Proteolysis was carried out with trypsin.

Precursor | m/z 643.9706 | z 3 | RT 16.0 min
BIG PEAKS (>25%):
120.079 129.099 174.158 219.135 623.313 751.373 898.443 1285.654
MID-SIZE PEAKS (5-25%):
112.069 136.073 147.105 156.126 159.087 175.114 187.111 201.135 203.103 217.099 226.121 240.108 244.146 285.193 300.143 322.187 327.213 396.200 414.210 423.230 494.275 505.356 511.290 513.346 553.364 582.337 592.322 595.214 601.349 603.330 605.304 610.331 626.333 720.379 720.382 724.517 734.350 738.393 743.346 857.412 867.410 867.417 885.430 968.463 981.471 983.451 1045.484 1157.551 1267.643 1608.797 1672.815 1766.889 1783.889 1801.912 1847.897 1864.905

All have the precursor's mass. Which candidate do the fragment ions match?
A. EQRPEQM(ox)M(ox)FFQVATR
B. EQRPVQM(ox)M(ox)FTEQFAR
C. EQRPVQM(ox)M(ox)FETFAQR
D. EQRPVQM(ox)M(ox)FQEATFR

D, EQRPVQM(ox)M(ox)FQEATFR.

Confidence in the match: 99%
Peak labels: 120.079 F immonium, 322.187 y2, 396.200 b3-H2O, 414.210 b3, 423.230 y3, 494.275 y4, 582.337 a5, 592.322 b5-H2O, 605.304 y5-H2O, 610.331 b5, 623.313 y5, 720.379 b6-H2O, 734.350 y6-NH3, 738.393 b6, 751.373 y6, 867.417 b7-H2O, 885.430 b7, 898.443 y7, 968.463 b8-CH4SO, 1045.484 y8, 1608.797 y13-CH4SO, 1672.815 y13